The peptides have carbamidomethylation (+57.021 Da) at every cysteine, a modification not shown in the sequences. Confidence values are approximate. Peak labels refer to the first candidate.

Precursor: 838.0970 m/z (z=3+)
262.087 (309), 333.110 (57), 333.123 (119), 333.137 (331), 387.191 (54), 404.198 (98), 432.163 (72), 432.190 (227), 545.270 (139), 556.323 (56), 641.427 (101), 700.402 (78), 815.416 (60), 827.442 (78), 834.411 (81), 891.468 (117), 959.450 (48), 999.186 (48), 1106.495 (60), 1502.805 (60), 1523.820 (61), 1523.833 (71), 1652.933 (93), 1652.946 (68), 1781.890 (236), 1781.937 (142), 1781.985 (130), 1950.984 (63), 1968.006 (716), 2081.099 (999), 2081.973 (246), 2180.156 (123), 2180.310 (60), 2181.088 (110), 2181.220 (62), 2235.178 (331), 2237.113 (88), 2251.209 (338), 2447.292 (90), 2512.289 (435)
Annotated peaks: 641.427 -> y5; 1523.833 -> y12; 1781.937 -> y14; 891.468 -> y14(2+); 1968.006 -> y15; 2081.099 -> y16; 2180.156 -> y17; 2251.209 -> y18; 262.087 -> b2; 333.123 -> b3; 432.190 -> b4; 545.270 -> b5; 1950.984 -> y15-NH3; 2081.973 -> b17-NH3; 404.198 -> a4; 2512.289 -> precursor
Top hit: NM(ox)AVIWEENTLYDYLLNPK(me3)K
Chance of being right: 35%
Neutral mass: 2511.269 Da

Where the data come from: Species sampled: Oryza sativa. Experimental condition: strain: Zhonghua 11; genotype: pAct::DNR1-Flag transgenic; treatment: anti-Flag co-immunoprecipitation of DNR1-Flag; extract: anti-Flag immunoprecipitate, gel band. Proteolysis: trypsin. Which instrument and fragmentation? autoflex and CID.